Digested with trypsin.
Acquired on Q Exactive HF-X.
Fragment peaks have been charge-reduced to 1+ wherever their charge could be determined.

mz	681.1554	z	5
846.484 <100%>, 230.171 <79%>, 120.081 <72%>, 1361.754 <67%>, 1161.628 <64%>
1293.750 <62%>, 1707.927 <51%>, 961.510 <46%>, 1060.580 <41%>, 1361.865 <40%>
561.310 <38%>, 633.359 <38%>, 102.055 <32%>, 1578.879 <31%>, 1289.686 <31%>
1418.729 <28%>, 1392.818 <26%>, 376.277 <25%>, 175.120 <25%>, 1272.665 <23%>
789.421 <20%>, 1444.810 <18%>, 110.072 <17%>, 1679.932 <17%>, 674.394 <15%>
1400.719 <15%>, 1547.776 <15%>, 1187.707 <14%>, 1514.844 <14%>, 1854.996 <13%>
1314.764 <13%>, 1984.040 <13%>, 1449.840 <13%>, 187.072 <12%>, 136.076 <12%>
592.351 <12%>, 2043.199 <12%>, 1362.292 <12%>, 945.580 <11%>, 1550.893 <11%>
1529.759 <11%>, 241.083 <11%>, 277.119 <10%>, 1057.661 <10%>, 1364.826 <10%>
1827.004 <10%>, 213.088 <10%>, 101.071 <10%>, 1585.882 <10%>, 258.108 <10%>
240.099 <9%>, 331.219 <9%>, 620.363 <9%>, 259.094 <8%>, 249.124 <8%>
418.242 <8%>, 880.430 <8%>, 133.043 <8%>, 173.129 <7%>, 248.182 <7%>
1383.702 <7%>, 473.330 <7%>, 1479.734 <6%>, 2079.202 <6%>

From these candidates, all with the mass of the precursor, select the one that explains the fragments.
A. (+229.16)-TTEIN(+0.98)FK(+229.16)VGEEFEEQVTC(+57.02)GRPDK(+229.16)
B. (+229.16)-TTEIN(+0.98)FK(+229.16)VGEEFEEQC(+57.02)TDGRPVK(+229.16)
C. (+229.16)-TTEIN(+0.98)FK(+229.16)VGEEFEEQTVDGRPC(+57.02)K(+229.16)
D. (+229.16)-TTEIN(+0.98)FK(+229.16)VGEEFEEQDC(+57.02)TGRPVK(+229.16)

Chosen: C ((+229.16)-TTEIN(+0.98)FK(+229.16)VGEEFEEQTVDGRPC(+57.02)K(+229.16)). Ion matches (b and y): 17 for A, 16 for B, 20 for C and 16 for D.

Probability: 0.99
Matched peaks:
mz,ion
101.071,imm. Q
102.055,imm. E
120.081,imm. F
133.043,imm. C(cam)
187.072,int GE
230.171,cleaved tag
240.099,int EQ-18
241.083,int EE-18
249.124,int EF-28
258.108,int EQ
259.094,int EE
277.119,int EF
331.219,b1
376.277,y1
561.310,b3
620.363,int N(+0.98)FK(+229.16)
633.359,y3
674.394,b4
789.421,b5
846.484,y5
961.510,y6
1060.580,y7
1161.628,y8
1272.665,y9-17
1289.686,y9
1293.750,b7
1364.826,a8
1392.818,b8
1400.719,y10-18
1418.729,y10
1449.840,b9
1529.759,y11-18
1547.776,y11
1550.893,a10
1578.879,b10
1679.932,a11
1707.927,b11
1827.004,a12
1854.996,b12
1984.040,b13